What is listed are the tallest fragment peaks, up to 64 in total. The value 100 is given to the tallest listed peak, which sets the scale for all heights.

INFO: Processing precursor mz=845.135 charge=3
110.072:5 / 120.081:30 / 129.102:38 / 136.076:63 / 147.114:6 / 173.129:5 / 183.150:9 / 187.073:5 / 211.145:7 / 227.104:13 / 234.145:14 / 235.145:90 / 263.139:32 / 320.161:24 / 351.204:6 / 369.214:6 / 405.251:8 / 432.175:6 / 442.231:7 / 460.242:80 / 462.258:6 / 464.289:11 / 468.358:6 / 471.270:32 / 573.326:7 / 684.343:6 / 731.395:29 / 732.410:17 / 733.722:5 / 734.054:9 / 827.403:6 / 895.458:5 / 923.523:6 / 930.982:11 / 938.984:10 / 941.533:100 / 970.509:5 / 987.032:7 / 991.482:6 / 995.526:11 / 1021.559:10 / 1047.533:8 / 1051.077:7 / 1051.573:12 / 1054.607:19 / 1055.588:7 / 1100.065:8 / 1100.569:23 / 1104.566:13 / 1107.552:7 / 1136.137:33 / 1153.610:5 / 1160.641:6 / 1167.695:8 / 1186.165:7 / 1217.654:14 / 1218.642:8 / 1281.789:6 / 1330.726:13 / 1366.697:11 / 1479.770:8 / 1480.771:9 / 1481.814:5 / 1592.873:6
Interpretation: YVGLDAEETFKLLIPLGTIPESK
Confidence in the match: very strong, 99%
PTMs: none; Molecular formula: C118H189N25O36; Matched intensity: 71%; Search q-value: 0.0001; Species: Methanococcus maripaludis
Peak labels:
| m/z | ion |
|---|---|
| 120.08 | Imm-F |
| 129.10 | y1-H2O |
| 136.08 | Imm-Y |
| 147.11 | y1 |
| 183.15 | internal IP-CO |
| 187.07 | internal DA |
| 211.15 | internal IP |
| 227.10 | internal PE |
| 234.15 | y2 |
| 235.15 | a2 |
| 263.14 | b2 |
| 320.16 | b3 |
| 369.21 | internal PLGT |
| 442.23 | y4-H2O |
| 460.24 | y4 |
| 468.36 | internal KLLI |
| 471.27 | y9^2+ |
| 573.33 | y5 |
| 731.40 | y7 |
| 923.52 | y9-H2O |
| 941.53 | y9 |
| 1051.08 | y19^2+ |
| 1051.57 | y19^2+ isotope |
| 1054.61 | y10 |
| 1136.14 | y21^2+ |
| 1167.70 | y11 |
| 1366.70 | b12 |
| 1479.77 | b13 |
| 1480.77 | b13 isotope |
| 1592.87 | b14 |

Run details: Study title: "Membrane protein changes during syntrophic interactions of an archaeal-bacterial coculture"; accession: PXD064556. The study covers Nitratidesulfovibrio vulgaris str. Hildenborough and Methanococcus maripaludis S2. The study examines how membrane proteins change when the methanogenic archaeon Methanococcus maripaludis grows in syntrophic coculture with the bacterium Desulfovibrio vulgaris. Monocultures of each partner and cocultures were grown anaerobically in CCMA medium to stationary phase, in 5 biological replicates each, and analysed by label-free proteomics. Experimental condition: treatment: monoculture; material: whole cells; medium: CCMA medium, anaerobic, 37 °C; time: stationary phase. Protease: trypsin. Run on Orbitrap Exploris 480, fragmented with HCD.